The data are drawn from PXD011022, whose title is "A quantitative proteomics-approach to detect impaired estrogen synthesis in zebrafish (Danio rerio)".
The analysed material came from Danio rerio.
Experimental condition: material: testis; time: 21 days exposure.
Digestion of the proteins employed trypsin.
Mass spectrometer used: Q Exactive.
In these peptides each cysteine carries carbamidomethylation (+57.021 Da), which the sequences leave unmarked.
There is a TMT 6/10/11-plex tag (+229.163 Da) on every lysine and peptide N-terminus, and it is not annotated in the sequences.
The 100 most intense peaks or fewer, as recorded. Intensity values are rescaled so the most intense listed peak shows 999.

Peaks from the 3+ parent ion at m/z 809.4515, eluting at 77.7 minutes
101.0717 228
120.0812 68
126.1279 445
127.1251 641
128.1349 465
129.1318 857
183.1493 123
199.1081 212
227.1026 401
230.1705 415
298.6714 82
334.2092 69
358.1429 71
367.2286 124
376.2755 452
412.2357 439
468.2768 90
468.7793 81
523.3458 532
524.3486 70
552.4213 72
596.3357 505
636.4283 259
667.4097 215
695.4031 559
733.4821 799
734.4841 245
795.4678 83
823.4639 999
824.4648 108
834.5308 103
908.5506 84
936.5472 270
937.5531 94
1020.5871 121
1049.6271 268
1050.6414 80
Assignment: HTQVQILPEMGETPLFK
Confidence: 0.99
Mass error: -4.9 ppm
Matched intensity: 96%
Cleavages seen: 13 of 16
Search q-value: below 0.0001
Protein match: Gelsolin (gsna, A0A8M9P366)
Position in protein: 322-338
Order not shown by the fragments: P8-M10, G11-E12
Fragment matches: imm Q (101.0717) | imm F (120.0812) | reporter ion (126.1279) | reporter ion (127.1251) | reporter ion (128.1349) | reporter ion (129.1318) | internal TP (199.1081) | internal PE (227.1026) | cleaved tag (230.1705) | b3++ (298.6714) | internal PEM (358.1429) | b1 (367.2286) | y1 (376.2755) | b5++ (412.2357) | b2 (468.2768) | y2 (523.3458) | y2 isotope (524.3486) | b3 (596.3357) | y3 (636.4283) | a4 (667.4097) | b4 (695.4031) | y4 (733.4821) | y4 isotope (734.4841) | a5 (795.4678) | b5 (823.4639) | b5 isotope (824.4648) | y5 (834.5308) | a6 (908.5506) | b6 (936.5472) | b6 isotope (937.5531) | y7 (1020.5871) | b7 (1049.6271)